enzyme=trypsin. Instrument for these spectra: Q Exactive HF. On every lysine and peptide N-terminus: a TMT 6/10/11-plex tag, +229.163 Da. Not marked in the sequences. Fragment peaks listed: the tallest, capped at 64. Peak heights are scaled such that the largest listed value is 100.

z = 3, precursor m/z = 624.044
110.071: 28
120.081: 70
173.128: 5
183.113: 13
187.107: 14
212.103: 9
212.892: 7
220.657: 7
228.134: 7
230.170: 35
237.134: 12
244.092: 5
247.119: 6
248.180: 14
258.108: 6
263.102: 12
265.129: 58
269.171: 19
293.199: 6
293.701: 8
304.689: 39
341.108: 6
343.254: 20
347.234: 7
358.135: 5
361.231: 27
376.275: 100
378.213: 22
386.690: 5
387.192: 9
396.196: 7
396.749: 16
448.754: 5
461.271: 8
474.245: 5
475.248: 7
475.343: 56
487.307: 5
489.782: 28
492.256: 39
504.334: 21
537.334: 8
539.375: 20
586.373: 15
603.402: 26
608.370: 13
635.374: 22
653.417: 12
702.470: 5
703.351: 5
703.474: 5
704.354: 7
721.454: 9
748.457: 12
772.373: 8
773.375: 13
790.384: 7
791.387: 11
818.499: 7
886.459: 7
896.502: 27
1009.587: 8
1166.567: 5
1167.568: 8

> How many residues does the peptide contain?
It has 12 residues.

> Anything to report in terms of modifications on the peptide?
The answer is no.

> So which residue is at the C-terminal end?
Lysine, K.

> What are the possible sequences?
LPVNQDLLLMQK
How sure: very strong, 99%

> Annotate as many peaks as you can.
230.170 = intact tag | 343.254 = b1 | 358.135 = int(NQD) | 376.275 = y1 | 487.307 = y2-NH3 | 504.334 = y2 | 539.375 = b3 | 635.374 = y3 | 653.417 = b4 | 748.457 = y4 | 896.502 = b6 | 1009.587 = b7

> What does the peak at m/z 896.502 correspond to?
The ion b6 accounts for m/z 896.502: the first 6 residues (LPVNQD), charge 1+.

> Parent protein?
Phosphoinositide phospholipase C (PLCD4, F6QD71), residues 9 to 20.

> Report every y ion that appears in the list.
y1, y2, y3 and y4.